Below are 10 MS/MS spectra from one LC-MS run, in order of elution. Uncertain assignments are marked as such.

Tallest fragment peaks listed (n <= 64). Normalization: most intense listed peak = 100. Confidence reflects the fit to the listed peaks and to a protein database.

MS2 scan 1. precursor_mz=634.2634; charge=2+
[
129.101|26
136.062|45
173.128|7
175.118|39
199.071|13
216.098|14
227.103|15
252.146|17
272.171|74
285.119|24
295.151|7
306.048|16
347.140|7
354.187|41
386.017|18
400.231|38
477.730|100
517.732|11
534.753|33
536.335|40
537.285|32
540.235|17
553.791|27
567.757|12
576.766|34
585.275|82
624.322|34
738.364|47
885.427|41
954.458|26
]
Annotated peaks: 477.73: y8-H3PO4 2+, 585.28: precursor-H3PO4 2+, 272.17: y2, 738.36: y6, 885.43: y7, 175.12: y1, 400.23: y3, 624.32: y5, 534.75: y9-H3PO4 2+, 537.29: y4, 954.46: y8-H3PO4, 285.12: b3-H3PO4, 216.10: b2, 199.07: b2-NH3
Proposed peptide: TNS[Phospho]FNSHQPR
Conf.: very strong, 99%

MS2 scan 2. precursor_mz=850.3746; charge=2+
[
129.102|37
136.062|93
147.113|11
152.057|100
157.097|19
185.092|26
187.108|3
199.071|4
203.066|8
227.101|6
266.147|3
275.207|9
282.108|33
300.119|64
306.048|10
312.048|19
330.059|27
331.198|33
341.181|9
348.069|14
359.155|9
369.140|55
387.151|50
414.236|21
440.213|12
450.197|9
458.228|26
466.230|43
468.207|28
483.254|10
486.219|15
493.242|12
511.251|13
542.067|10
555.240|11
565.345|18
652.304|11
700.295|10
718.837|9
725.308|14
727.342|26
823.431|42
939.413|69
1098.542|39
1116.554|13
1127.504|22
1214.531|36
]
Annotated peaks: 939.41: y9, 300.12: b3, 369.14: b4-H2O, 387.15: b4, 129.10: y1-H2O, 1214.53: y12, 331.20: y3, 282.11: b3-H2O, 468.21: b5-H2O, 185.09: b2, 1127.50: y11, 414.24: y4-H3PO4, 157.10: a2, 486.22: b5, 1116.55: y12-H3PO4, 147.11: y1, 555.24: b6-H2O, 700.30: y6, 341.18: internal TPAA, 359.16: a4, 203.07: internal SD, 187.11: internal SV
Proposed peptide: PSDSVSSTPAATST[Phospho]PSK
Conf.: moderate, 80%
Lower-ranked matches: PSDSVSSTPAATS[Phospho]TPSK (very weak, 10%); PSDSVSSTPAAT[Phospho]STPSK (very weak, 5%)

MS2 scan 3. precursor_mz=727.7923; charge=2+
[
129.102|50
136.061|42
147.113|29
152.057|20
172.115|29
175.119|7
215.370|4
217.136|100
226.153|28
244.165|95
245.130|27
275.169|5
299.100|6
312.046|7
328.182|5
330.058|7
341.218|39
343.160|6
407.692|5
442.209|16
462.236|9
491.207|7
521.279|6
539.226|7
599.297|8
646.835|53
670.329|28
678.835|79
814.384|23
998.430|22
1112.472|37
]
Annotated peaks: 217.14: a2, 244.17: y2, 129.10: y1-H2O, 1112.47: y11-H3PO4, 147.11: y1, 670.33: y6, 226.15: y2-H2O, 245.13: b2, 814.38: y8, 998.43: y10-H3PO4, 442.21: y9-H3PO4 2+, 462.24: y4, 599.30: y5, 343.16: internal LND, 407.69: y8 2+
Proposed peptide: MLNDS[Phospho]GSAHSMPK
Conf.: very strong, 99%

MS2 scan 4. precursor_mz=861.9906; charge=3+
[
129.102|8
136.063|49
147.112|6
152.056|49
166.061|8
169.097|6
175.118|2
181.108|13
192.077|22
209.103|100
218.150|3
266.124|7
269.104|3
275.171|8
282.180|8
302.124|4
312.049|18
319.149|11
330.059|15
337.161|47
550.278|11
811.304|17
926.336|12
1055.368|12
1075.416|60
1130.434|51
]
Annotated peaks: 209.10: b2, 1075.42: y19-H3PO4 2+, 337.16: b3, 811.30: y7, 181.11: a2, 1055.37: y9, 926.34: y8, 319.15: b3-H2O, 550.28: internal PALMH, 275.17: y3, 129.10: y1-H2O, 282.18: internal PAL, 266.12: internal HQ, 169.10: internal PA, 147.11: y1, 218.15: y2, 269.10: internal MH
Proposed peptide: AHQPALMHSES[Phospho]MEEDC[Carbamidomethyl]SC[Carbamidomethyl]EGAK
Conf.: weak, 45%
Lower-ranked matches: AHQPALMHS[Phospho]ESMEEDC[Carbamidomethyl]SC[Carbamidomethyl]EGAK (weak, 45%)

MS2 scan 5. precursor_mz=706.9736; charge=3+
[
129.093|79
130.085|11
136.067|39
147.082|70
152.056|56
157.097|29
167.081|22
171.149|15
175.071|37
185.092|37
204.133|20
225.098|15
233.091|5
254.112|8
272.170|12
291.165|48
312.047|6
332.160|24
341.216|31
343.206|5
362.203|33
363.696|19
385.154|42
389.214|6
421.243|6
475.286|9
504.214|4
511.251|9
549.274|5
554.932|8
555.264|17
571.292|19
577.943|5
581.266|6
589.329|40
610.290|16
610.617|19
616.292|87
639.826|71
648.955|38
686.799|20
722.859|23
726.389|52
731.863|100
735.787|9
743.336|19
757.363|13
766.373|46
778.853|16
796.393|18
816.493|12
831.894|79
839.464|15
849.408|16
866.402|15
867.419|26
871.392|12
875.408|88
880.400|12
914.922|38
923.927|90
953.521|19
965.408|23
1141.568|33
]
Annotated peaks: 731.86: y14 2+, 923.93: y18-H3PO4 2+, 875.41: y17-H3PO4 2+, 831.89: y16-H3PO4 2+, 639.83: y12 2+, 726.39: y7, 291.17: y3, 766.37: y15-H3PO4 2+, 589.33: y6, 648.96: y18 3+, 185.09: internal SP, 175.07: b2, 1141.57: y11, 362.20: y4, 157.10: internal SP-CO, 722.86: y14-H2O 2+, 167.08: internal SP-H2O, 204.13: y2, 953.52: y9, 363.70: y7 2+, 571.29: y11 2+, 839.46: y8, 225.10: internal SH, 130.09: y1-NH3, 475.29: y5, 254.11: b3-H2O
Proposed peptide: SSPSMS[Phospho]PSHGMNIHNLASGK
Conf.: strong, 95%

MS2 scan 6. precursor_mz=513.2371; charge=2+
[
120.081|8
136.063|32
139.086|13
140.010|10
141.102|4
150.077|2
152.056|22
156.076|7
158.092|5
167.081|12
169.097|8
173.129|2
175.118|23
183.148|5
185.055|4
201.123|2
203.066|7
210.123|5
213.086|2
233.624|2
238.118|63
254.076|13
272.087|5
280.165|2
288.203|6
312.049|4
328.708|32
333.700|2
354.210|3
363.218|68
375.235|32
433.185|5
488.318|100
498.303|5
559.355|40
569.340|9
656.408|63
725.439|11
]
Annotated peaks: 488.32: y4, 363.22: y7-H3PO4 2+, 656.41: y6, 559.36: y5, 375.24: y3, 328.71: y6 2+, 175.12: y1, 169.10: internal PA, 203.07: b2, 288.20: y2, 272.09: b3-H3PO4, 158.09: y1-NH3, 141.10: internal PA-CO, 185.06: b2-H2O, 173.13: internal LS-CO, 201.12: internal LS
Proposed peptide: DSS[Phospho]PALSLR
Conf.: very strong, 99%

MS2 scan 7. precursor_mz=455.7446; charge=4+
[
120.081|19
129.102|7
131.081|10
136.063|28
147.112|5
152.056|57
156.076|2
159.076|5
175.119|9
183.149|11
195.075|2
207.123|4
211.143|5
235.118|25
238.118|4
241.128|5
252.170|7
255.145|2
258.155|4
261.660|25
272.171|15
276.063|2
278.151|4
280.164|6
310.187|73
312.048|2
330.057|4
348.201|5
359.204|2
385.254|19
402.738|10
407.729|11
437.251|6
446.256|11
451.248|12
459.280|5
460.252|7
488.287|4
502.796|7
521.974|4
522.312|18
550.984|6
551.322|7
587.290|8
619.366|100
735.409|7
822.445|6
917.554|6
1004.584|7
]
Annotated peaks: 619.37: y5, 310.19: y5 2+, 235.12: internal PH, 261.66: y4 2+, 385.25: y3, 522.31: y4, 272.17: y2, 183.15: internal PI-CO, 131.08: a2, 175.12: y1, 822.45: y14-H2O 2+, 159.08: b2, 348.20: internal IPH, 211.14: internal PI, 207.12: internal PH-CO, 258.16: internal TR, 255.15: y2-NH3
Proposed peptide: ASTRPPTLS[Phospho]PIPHIPR
Conf.: moderate, 80%
Lower-ranked matches: ASTRPPT[Phospho]LSPIPHIPR (very weak, 5%); something unlisted (very weak, 15%)

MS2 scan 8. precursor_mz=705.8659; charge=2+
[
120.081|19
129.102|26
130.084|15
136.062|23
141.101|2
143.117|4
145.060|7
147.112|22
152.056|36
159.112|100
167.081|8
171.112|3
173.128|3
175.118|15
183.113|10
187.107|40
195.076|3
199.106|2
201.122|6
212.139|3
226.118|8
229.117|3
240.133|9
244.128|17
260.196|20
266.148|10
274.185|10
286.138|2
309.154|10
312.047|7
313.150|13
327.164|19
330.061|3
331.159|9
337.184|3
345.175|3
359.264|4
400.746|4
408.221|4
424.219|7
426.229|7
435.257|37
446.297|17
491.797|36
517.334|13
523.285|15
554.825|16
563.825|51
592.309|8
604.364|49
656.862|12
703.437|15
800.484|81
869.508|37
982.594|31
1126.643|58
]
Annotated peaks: 159.11: a2, 800.48: y8, 1126.64: y12-H3PO4, 563.83: y12-H3PO4 2+, 604.36: y6, 187.11: b2, 869.51: y9-H3PO4, 435.26: y9-H3PO4 2+, 491.80: y10-H3PO4 2+, 982.59: y10-H3PO4, 129.10: y1-H2O, 147.11: y1, 260.20: y2, 446.30: y4, 244.13: b3, 703.44: y7, 130.08: y1-NH3, 313.15: b4-H2O, 517.33: y5, 183.11: internal SL-H2O, 331.16: b4, 226.12: b3-H2O, 145.06: internal GS, 426.23: b5-H2O, 201.12: internal SL, 359.26: y3, 400.75: y8 2+, 173.13: internal SL-CO, 345.18: internal VSAS
Proposed peptide: SVGSLS[Phospho]PVSASVLK
Conf.: very strong, 99%

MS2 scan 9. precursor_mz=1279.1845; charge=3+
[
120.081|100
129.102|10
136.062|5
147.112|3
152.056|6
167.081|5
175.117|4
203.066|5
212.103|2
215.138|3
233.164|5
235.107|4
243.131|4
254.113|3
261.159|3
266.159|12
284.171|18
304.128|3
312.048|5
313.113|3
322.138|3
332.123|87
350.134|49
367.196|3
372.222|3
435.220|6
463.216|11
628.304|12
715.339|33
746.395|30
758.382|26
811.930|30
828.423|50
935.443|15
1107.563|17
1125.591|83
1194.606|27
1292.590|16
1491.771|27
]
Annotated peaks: 120.08: imm F, 332.12: b3-H2O, 1125.59: y10, 828.42: y7, 350.13: b3, 715.34: y6, 746.40: y14-H3PO4 2+, 1491.77: y14-H3PO4, 1194.61: y11-H3PO4, 284.17: y2, 1107.56: y10-H2O, 1292.59: y11, 935.44: y17-H3PO4 2+, 266.16: y2-H2O, 628.30: y5, 463.22: b4, 129.10: y1-H2O, 435.22: a4, 233.16: internal FI-CO, 203.07: b2, 235.11: internal SF, 243.13: internal IE, 215.14: internal IE-CO, 261.16: internal FI, 322.14: a3, 147.11: y1, 212.10: internal PN
Proposed peptide: DSFIENS[Phospho]SSNC[Carbamidomethyl]TSGSSKPNS[Phospho]PSIS[Phospho]PSILSNTEHK
Conf.: weak, 40%
Lower-ranked matches: DSFIENSS[Phospho]SNC[Carbamidomethyl]TSGSSKPNS[Phospho]PSIS[Phospho]PSILSNTEHK (weak, 40%); something unlisted (very weak, 20%)

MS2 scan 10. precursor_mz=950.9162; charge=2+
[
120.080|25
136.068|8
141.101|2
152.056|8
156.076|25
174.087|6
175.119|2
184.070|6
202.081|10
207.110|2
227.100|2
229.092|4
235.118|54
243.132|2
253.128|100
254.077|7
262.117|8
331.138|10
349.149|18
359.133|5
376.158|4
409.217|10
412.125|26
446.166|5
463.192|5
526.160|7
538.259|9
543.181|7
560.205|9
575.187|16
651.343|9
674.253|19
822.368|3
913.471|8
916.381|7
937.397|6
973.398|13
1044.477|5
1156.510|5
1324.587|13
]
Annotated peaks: 253.13: y2, 235.12: y2-H2O, 412.13: internal PAY[Phospho], 156.08: y1, 120.08: imm F, 674.25: internal PAY[Phospho]YV, 349.15: b3, 575.19: internal PAY[Phospho]Y, 1324.59: y11, 409.22: y4, 202.08: b2, 331.14: b3-H2O, 538.26: y5, 560.21: b5-NH3, 651.34: y6, 262.12: internal FN, 913.47: y8, 184.07: b2-H2O, 174.09: a2, 1156.51: y9, 463.19: b4, 446.17: b4-NH3, 376.16: internal FNN, 229.09: internal NN, 243.13: internal LE
Proposed peptide: NSFNNPAY[Phospho]YVLEGVPH
Conf.: strong, 95%

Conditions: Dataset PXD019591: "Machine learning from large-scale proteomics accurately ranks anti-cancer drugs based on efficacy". Species of origin: Homo sapiens. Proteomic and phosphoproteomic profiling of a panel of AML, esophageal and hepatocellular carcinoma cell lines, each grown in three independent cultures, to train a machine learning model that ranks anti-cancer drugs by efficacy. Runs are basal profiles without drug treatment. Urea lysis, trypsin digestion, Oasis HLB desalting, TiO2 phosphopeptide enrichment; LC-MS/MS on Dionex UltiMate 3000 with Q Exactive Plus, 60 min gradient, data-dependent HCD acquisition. Protease for the digest: trypsin. Mass spectrometer used: Q Exactive Plus.